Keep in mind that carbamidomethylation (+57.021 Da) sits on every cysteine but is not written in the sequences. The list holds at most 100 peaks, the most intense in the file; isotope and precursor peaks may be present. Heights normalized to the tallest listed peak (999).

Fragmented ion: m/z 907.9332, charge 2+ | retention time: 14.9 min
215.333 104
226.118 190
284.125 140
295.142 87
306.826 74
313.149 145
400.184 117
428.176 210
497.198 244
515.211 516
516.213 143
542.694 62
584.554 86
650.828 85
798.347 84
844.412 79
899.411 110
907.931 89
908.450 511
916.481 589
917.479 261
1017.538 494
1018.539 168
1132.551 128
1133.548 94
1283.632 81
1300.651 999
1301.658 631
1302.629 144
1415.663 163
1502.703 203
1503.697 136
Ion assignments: int. PQ at 226.118, int. DPA at 284.125, b3-H2O at 295.142, b3 at 313.149, b4 at 400.184, int. PQSD at 428.176, b5-H2O at 497.198, b5 at 515.211, b5 iso1 at 516.213, y11^2+ at 650.828, precursor-NH3^2+ at 899.411, precursor^2+ at 907.931, y7 at 916.481, y7 iso1 at 917.479, y8 at 1017.538, y8 iso1 at 1018.539, y9 at 1132.551, y9 iso1 at 1133.548, y11-NH3 at 1283.632, y11 at 1300.651, y11 iso1 at 1301.658, y12 at 1415.663, y13 at 1502.703, y13 iso1 at 1503.697
Suggested sequence: SPQSDPADTPTNTK(lac)QR (40%)
Measured neutral mass: 1813.852 Da

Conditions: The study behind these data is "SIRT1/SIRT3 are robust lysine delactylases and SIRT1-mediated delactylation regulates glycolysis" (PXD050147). Sample species: Homo sapiens. Conditions of this sample: strain: HepG2; material: cells; health: hepatoblastoma; genotype: SIRT1 knockout; extract: lysine lactylation peptide enrichment (pan anti-Kla). Protease used: trypsin. Instrument used: Q Exactive HF. Fragmentation used: HCD.